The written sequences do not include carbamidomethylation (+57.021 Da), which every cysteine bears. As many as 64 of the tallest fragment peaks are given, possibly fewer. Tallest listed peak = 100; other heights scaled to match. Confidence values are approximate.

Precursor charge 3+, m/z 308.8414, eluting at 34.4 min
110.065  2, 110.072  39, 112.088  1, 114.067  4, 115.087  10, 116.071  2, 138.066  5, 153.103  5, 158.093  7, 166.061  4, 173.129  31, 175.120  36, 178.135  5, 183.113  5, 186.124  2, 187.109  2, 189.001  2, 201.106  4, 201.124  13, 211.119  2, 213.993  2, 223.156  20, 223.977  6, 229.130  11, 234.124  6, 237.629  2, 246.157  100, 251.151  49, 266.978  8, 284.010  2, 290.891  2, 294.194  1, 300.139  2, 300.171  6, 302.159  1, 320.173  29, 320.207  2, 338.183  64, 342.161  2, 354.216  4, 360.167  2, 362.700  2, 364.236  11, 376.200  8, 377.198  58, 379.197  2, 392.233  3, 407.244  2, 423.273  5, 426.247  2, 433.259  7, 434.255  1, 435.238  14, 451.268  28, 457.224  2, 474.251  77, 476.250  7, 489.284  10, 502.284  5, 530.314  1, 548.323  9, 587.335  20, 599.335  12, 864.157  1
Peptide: SLHLPMAR
Estimated confidence: high, 99%
Alternative assignments: -
Modified residues: none | Elemental formula: C40H69N13O10S | Calculated mass: 923.5011 Da | Share of listed intensity explained: 80% | Taxon: Homo sapiens
Fragment matches:
110.065  2 (?), 110.072  39 (H immonium), 112.088  1 (R-NH3 immonium), 114.067  4 (?), 115.087  10 (?), 116.071  2 (?), 138.066  5 (?), 153.103  5 (?), 158.093  7 (y1-NH3), 166.061  4 (?), 173.129  31 (a2), 175.120  36 (y1), 178.135  5 (?), 183.113  5 (b2-H2O), 186.124  2 (?), 187.109  2 (?), 189.001  2 (?), 201.106  4 (?), 201.124  13 (b2), 211.119  2 (?), 213.993  2 (?), 223.156  20 (int. LH-CO), 223.977  6 (?), 229.130  11 (y2-NH3), 234.124  6 (?), 237.629  2 (y4^2), 246.157  100 (y2), 251.151  49 (int. LH), 266.978  8 (?), 284.010  2 (?), 290.891  2 (?), 294.194  1 (?), 300.139  2 (int. PMA), 300.171  6 (?), 302.159  1 (?), 320.173  29 (b3-H2O), 320.207  2 (?), 338.183  64 (b3), 342.161  2 (?), 354.216  4 (?), 360.167  2 (y3-NH3), 362.700  2 (y6^2), 364.236  11 (int. LHL), 376.200  8 (?), 377.198  58 (y3), 379.197  2 (?), 392.233  3 (?), 407.244  2 (?), 423.273  5 (a4), 426.247  2 (?), 433.259  7 (b4-H2O), 434.255  1 (?), 435.238  14 (?), 451.268  28 (b4), 457.224  2 (y4-NH3), 474.251  77 (y4), 476.250  7 (?), 489.284  10 (?), 502.284  5 (?), 530.314  1 (b5-H2O), 548.323  9 (b5), 587.335  20 (y5), 599.335  12 (?), 864.157  1 (?)

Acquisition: The biological source of the sample is Homo sapiens. For digestion, trypsin was used. Fragment ions were generated by HCD.